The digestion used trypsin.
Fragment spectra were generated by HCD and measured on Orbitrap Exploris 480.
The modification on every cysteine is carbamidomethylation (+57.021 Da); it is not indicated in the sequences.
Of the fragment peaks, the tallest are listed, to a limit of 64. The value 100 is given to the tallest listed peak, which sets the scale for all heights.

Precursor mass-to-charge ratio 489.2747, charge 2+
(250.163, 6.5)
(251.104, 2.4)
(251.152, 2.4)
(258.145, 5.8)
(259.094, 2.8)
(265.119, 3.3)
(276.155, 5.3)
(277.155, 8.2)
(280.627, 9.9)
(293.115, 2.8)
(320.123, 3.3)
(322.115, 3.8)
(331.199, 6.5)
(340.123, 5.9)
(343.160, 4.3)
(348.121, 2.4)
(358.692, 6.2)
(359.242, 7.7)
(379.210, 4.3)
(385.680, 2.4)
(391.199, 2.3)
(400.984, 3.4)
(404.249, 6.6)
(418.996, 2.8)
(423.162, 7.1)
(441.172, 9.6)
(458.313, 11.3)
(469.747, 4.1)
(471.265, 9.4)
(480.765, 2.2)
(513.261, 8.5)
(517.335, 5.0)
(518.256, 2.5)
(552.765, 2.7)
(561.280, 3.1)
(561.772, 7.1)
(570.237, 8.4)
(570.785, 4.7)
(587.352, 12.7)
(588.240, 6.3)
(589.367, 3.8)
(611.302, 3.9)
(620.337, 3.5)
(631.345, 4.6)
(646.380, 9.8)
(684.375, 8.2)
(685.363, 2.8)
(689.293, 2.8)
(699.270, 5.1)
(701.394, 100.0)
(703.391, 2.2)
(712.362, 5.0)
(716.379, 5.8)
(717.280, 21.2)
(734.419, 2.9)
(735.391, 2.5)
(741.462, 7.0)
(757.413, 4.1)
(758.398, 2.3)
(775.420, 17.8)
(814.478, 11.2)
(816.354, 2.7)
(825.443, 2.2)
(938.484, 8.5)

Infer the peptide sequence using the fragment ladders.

The neutral mass calculated from the precursor m/z 489.2747 and charge 2+ is 976.535 Da.

The y series goes from the C-terminus, and its starting value is water plus a proton (19.018):
y ion 359.242: +340.224 = a gap, left open
y ion 458.313: +99.071 = V
y ion 587.352: +129.039 = E
y ion 701.394: +114.042 = N
y ion 814.478: +113.084 = L/I
Beyond the last y ion, up to the whole peptide (MH+): 163.06 = Y

b ladder, read from the N-terminal end, beginning with a proton (1.007):
b2 277.155: +276.148 = a gap, perhaps L/I + Y
b3 391.199: +114.044 = N

Result: YLNEV[340.224 Da], incomplete where a mass is shown. Leu and Ile weigh the same, so both are written L.

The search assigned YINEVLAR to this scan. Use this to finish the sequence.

340.224 = LAR (calculated 340.222)
The peptide's calculated mass is 976.534 Da.

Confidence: 99%
Ions assigned: 277.155 b2; 343.160 internal-NEV; 359.242 y3; 391.199 b3; 458.313 y4; 480.765 p-NH3^2; 587.352 y5; 684.375 y6-NH3; 701.394 y6; 814.478 y7
Probable second peptide in the scan: DSHTFEVNSYEELKEK, 4+, precursor 489.48. Ions: 276.155 y2; 340.123 b3; 404.249 y3; 441.172 b4; 517.335 y4; 588.240 b5; 646.380 y5; 717.280 b6; 775.420 y6; 816.354 b7; 938.484 y7